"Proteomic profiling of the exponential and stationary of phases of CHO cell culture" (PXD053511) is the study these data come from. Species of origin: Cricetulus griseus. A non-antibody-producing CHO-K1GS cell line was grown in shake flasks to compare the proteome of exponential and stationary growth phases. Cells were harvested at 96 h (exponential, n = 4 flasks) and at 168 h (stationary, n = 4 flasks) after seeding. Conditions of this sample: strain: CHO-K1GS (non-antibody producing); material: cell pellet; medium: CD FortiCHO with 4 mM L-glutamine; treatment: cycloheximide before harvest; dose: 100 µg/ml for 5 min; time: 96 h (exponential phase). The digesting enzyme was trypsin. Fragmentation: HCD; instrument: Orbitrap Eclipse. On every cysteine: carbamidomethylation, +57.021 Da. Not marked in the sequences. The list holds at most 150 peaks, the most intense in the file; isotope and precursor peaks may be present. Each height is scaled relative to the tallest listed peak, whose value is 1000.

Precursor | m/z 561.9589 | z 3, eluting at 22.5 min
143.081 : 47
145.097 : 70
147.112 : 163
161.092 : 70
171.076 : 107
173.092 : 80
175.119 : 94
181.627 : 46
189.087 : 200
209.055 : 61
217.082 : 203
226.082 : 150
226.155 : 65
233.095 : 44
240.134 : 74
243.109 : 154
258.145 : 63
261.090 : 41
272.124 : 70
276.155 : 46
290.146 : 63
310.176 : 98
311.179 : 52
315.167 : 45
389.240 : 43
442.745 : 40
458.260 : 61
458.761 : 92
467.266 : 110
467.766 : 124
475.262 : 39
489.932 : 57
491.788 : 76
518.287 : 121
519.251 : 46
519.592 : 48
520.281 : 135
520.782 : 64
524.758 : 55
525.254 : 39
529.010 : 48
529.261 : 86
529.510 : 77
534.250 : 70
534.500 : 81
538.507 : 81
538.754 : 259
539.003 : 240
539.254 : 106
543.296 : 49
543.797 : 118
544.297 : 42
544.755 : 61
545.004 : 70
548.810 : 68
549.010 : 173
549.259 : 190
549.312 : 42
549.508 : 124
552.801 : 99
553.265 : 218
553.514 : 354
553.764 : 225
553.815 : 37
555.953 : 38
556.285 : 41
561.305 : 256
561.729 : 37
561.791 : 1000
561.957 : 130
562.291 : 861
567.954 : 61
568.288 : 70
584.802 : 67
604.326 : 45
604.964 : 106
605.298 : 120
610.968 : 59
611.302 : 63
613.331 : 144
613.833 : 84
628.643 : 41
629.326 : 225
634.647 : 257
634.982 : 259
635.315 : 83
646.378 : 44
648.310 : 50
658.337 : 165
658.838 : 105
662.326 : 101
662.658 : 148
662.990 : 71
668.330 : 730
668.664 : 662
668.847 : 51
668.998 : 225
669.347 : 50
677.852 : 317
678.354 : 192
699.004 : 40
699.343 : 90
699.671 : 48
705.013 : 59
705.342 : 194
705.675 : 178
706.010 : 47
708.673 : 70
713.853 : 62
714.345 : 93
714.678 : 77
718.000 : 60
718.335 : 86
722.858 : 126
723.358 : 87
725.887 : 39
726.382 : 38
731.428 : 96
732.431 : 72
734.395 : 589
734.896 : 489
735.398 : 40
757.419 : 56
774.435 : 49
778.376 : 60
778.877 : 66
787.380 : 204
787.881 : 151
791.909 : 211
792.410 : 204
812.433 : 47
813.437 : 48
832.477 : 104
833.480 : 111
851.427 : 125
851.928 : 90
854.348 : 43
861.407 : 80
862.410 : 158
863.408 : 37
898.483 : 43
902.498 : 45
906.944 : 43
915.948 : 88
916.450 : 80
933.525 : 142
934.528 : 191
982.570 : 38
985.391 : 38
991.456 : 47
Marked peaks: y1 +R 175.12; y2 +D 290.15; y5 +PIE 629.33; y5 2+ 315.17; y6 +K 757.42; y8 +PK 982.57; y8 2+ 491.79; y9 2+ +N 548.81; y10 2+ +E 613.33; y11 2+ +E 677.85; y12 2+ +L 734.40; y12 3+ 489.93; y13 2+ +D 791.91; b2 +TD 217.08; y10-H2O 2+ 604.33; y11-H2O 2+ 668.85; y12-NH3 2+ 725.89; b10-NH3 2+ 568.29; a2 189.09; precursor-H2O 3+ 555.95; precursor 3+ 561.96; y9 2+ M+1 549.31; precursor-H2O 3+ M+1 556.29; y10 2+ M+1 613.83; y11-H2O 2+ M+1 669.35; y11 2+ M+1 678.35; y12 2+ M+1 734.90; y12 2+ M+2 735.40; y13 2+ M+1 792.41
Rank 1: TDLEENPKKPIEDR
Match confidence: secure
Modifications: none; Calculated monoisotopic mass: 1682.8475 Da; Explained intensity: 21%; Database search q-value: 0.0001; From protein: Phosducin-like protein 3 (Pdcl3, G3HHK4); Measured neutral mass: 1682.855 Da